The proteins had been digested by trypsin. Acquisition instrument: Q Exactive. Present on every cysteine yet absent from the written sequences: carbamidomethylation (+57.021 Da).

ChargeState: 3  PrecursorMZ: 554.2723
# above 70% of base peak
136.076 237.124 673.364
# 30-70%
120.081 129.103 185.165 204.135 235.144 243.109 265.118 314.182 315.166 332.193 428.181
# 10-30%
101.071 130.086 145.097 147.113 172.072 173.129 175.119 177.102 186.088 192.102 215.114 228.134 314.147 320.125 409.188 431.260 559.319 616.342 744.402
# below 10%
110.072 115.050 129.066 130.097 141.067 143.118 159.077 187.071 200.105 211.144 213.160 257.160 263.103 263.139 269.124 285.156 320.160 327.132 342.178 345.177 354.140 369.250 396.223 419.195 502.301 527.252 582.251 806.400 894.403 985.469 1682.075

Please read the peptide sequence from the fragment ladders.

With a charge of 3+, the precursor at m/z 554.2723 amounts to 1659.795 Da as a neutral molecule.

y ions in order from the C-terminus, measured from water plus a proton (19.018):
y1 147.113: +128.095 = K
y2 204.135: +57.022 = G
y3 332.193: +128.058 = Q
y4 431.260: +99.067 = V
y5 502.301: +71.041 = A
y6 559.319: +57.018 = G
y7 616.342: +57.023 = G
y8 673.364: +57.022 = G
y9 744.402: +71.038 = A
From the final y ion to the whole peptide (MH+): 916.40 = an unresolved gap

b series, N-terminal residue first, counted from a proton (1.007):
b2 265.118: +264.111 = possibly T + Y
b3 428.181: +163.063 = Y
b4 527.252: +99.071 = V

Between the cleavages of b 527.252 and y 744.402, by the precursor mass: 390.16 = an unresolved gap

Sequence with mass gaps: [gap 264.111]YV[gap 390.16]AGGGAVQGK.

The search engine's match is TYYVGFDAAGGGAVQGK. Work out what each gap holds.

The gap of 264.111 is TY, calculated 264.111.
The gap of 390.16 is GFDA, calculated 390.154.
Total: 1659.789 Da calculated, 1659.795 Da from the precursor.

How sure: 0.99
Peaks accounted for: imm Q = 101.071, internal GG = 115.050, imm F = 120.081, internal AG = 129.066, y(1)-18 = 129.103, y(1)-17 = 130.086, imm Y = 136.076, y(1) = 147.113, internal DA-28 = 159.077, internal GGG = 172.072, internal QG = 186.088, internal DA = 187.071, internal AAG = 200.105, y(2) = 204.135, internal VQ = 228.134, internal YV-28 = 235.144, a(2) = 237.124, internal AGGG = 243.109, internal FD = 263.103, internal YV = 263.139, b(2) = 265.118, internal VQG = 285.156, y(3)-18 = 314.182, y(3)-17 = 315.166, internal GFD = 320.125, internal YVG = 320.160, internal YY = 327.132, y(3) = 332.193, internal VGFD = 419.195, b(3) = 428.181, y(4) = 431.260, y(5) = 502.301, b(4) = 527.252, y(6) = 559.319, y(7) = 616.342, y(8) = 673.364, y(9) = 744.402